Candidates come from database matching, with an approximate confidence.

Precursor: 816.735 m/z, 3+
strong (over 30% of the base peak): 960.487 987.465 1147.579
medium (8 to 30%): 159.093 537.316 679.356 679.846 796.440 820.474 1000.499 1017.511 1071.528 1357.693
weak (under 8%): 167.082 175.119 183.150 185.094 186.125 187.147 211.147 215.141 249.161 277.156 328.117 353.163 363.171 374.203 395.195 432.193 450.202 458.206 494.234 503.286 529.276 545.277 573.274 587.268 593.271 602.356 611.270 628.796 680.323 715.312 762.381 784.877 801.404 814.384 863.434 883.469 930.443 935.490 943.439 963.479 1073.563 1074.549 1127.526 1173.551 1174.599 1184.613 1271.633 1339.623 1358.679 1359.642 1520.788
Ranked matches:
- (cam)-KIQC(cam)VDGEWTTLPTC(cam)VEQVK (leaning, 80%)
- K(cam)IQC(cam)VDGEWTTLPTC(cam)VEQVK (doubtful, 10%)
Protein: Complement factor H-related protein 5 (CFHR5, Q9BXR6)
Species: Homo sapiens
Measured neutral mass: 2447.183 Da
Peaks accounted for for the first candidate: 503.29: y4, 602.36: y5, 762.38: y6, 863.43: y7, 960.49: y8, 1073.56: y9, 1174.60: y10, 186.13: b1, 801.40: b6, 987.47: b8, 494.23: b8^2, 1173.55: b9, 587.27: b9^2, 628.80: b10-H2O^2, 784.88: b13-NH3^2, 458.21: int. PTC(cam)V, 715.31: int. PTC(cam)VEQ, 159.09: immonium W

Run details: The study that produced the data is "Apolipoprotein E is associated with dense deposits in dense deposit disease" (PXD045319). The sample under study is from Homo sapiens. Experimental condition: material: laser-microdissected glomeruli (FFPE kidney biopsy); clinical group: C3 glomerulonephritis. Digestion was done with trypsin.